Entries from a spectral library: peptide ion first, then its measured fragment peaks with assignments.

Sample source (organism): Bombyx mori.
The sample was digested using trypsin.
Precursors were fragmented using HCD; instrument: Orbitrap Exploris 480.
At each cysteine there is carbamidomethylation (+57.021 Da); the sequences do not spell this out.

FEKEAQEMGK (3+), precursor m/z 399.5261
129.066[6%]
129.103[93%] = y1-H2O
130.086[15%] = y1-NH3
136.076[12%]
141.103[30%]
147.113[23%] = y1
157.061[17%]
158.093[7%]
167.045[5%]
169.098[23%]
174.088[11%]
175.119[27%]
183.077[6%]
185.057[21%]
186.124[14%] = y2-H2O
200.103[9%]
202.083[100%]
204.135[42%] = y2
222.124[6%]
225.123[11%]
240.135[26%]
249.124[16%] = a2
253.118[9%]
258.145[5%]
270.145[17%]
289.153[7%]
294.139[6%]
295.147[7%]
297.156[13%]
317.656[5%]
335.177[23%] = y3
349.165[6%]
349.656[14%]
351.168[5%]
369.194[11%]
376.168[6%]
381.217[12%]
387.191[7%] = internal EKE
393.688[15%]
410.215[18%]
433.207[7%]
442.216[46%]
446.210[14%] = y4-H2O
452.233[14%]
457.244[5%] = internal KEAQ
460.731[10%] = y8 2+
464.220[14%] = y4
516.241[23%] = b4-H2O
523.276[21%]
575.249[15%] = y5-NH3
587.273[28%]
634.305[6%]
645.295[6%]
646.290[6%] = y6-NH3
651.334[23%]
663.316[15%] = y6
698.308[7%]
715.333[23%]
722.370[28%]
757.319[5%]
774.359[5%] = y7-H2O
775.338[10%] = y7-NH3
786.371[26%]
792.361[21%] = y7
ID confidence: 99%

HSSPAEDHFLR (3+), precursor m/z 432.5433
136.076[89%]
141.103[28%] = internal PA-CO
147.077[20%] = internal SS-CO
147.113[58%]
152.082[12%]
157.097[14%] = internal SP-CO
158.093[19%] = y1-NH3
169.098[26%] = internal PA
169.133[19%]
175.072[11%] = internal SS
175.119[100%] = y1
180.078[10%]
180.101[12%]
185.092[11%] = internal SP
187.144[17%]
191.099[38%]
197.104[14%] = a2
201.124[37%]
207.088[13%] = b2-H2O
207.114[18%]
225.098[55%] = b2
229.119[13%]
234.146[12%]
253.093[13%] = internal DH
255.145[12%]
262.140[12%]
272.173[18%]
286.670[39%] = y4 2+
288.204[29%] = y2
294.120[16%] = b3-H2O
298.140[13%] = internal PAE
309.165[11%]
312.132[32%] = b3
344.183[17%] = y5 2+
359.205[11%]
376.187[11%]
413.167[16%] = internal PAED
414.252[11%]
426.538[13%] = prec-H2O 3+
435.273[87%] = y3
444.225[13%] = y7 2+
462.214[11%] = b5-H2O
480.221[21%] = b5
483.746[15%] = y8-H2O 2+
492.750[63%] = y8 2+
506.277[17%]
507.279[19%]
536.265[12%] = y9 2+
562.286[22%]
572.334[63%] = y4
598.371[20%]
634.336[24%]
635.335[35%]
645.318[13%]
687.362[40%] = y5
688.380[10%]
706.278[11%] = b7-H2O
724.292[21%] = b7
764.381[22%]
798.397[13%] = y6-H2O
816.401[48%] = y6
887.438[51%] = y7
924.465[12%]
984.491[26%] = y8
ID confidence: 99%

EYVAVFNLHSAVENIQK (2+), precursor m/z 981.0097
171.114[16%] = internal VA
175.119[25%]
240.134[12%]
244.093[9%] = internal EN
247.108[13%]
257.161[28%] = y2-H2O
258.145[44%] = y2-NH3
265.119[72%] = a2
275.105[16%] = b2-H2O
275.172[31%] = y2
276.169[16%]
293.114[100%] = b2
300.156[9%] = internal AVE
346.177[13%]
374.172[48%] = b3-H2O
392.183[67%] = b3
435.223[9%] = a4
445.209[24%] = b4-H2O
446.220[10%]
463.220[64%] = b4
502.300[19%] = y4
534.300[12%]
544.280[10%] = b5-H2O
562.288[18%] = b5
610.293[9%]
631.347[22%] = y5
638.295[10%]
644.365[12%]
700.371[11%] = y12 2+
700.874[11%] = y12 2+ isotope
730.414[14%] = y6
751.375[24%]
769.404[16%]
785.429[16%] = y14 2+
801.452[21%] = y7
835.461[9%]
865.437[12%]
888.483[45%] = y8
898.447[13%]
936.498[9%] = b8
937.490[11%]
939.519[12%]
963.494[20%]
972.505[15%] = prec-NH3 2+
1012.493[14%]
1025.542[55%] = y9
1073.545[10%] = b9
1125.563[13%]
1138.626[20%] = y10
1182.591[11%]
1202.597[14%]
1231.608[10%] = b11
1252.673[32%] = y11
1253.652[29%]
1295.674[9%]
1330.678[10%] = b12
1331.688[10%] = b12 isotope
1382.695[13%] = y12-NH3
1399.732[54%] = y12
1459.730[9%] = b13
1498.794[16%] = y13
1569.844[14%] = y14
1570.846[18%] = y14 isotope
1573.765[16%] = b14
ID confidence: 99%

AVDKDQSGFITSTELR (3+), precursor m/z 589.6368
155.045[19%]
158.093[8%] = y1-NH3
171.113[15%] = b2
172.072[40%]
175.120[36%] = y1
187.144[6%]
197.129[7%]
215.140[25%]
226.120[10%]
230.078[35%]
233.092[9%]
233.166[7%]
240.136[8%]
244.131[6%]
246.128[7%]
257.162[11%]
258.146[24%] = a3
260.107[11%]
265.120[17%]
274.121[19%]
275.173[19%]
283.144[9%]
288.204[24%] = y2
290.114[41%]
293.114[22%]
301.115[27%]
311.140[11%]
315.205[10%]
318.108[8%]
335.137[10%]
371.176[7%]
382.692[8%]
387.203[6%]
406.214[29%]
417.246[7%] = y3
419.155[13%]
440.182[9%]
447.152[9%]
460.260[16%]
515.283[6%]
518.297[17%] = y4
526.270[16%]
553.281[29%]
571.294[30%]
579.283[11%]
585.337[7%]
586.335[9%]
605.328[45%] = y5
650.318[8%]
688.371[7%] = y6-H2O
706.375[100%] = y6
716.345[62%]
763.380[30%]
764.378[44%]
778.346[9%]
801.371[17%] = b8
804.475[8%]
805.459[6%]
819.458[23%] = y7
827.381[14%]
845.388[35%]
903.533[7%]
948.446[20%] = b9
1008.455[20%]
ID confidence: 99%